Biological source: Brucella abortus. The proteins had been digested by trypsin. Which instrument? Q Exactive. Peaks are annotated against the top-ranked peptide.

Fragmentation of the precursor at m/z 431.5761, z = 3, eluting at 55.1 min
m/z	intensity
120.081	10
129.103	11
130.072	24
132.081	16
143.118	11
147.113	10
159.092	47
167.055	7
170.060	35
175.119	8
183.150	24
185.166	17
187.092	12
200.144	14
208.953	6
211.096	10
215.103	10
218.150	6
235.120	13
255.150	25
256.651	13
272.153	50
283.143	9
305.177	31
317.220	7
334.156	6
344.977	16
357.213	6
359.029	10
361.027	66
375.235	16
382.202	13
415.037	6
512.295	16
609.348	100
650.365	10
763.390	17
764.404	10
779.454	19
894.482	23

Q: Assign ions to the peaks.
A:
175.119 → y1
375.235 → y3
512.295 → y4
256.651 → y4²⁺
609.348 → y5
305.177 → y5²⁺
779.454 → y7
894.482 → y8
159.092 → Imm-W

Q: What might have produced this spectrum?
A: WLVDGIPHSLR
Est. probability: 99%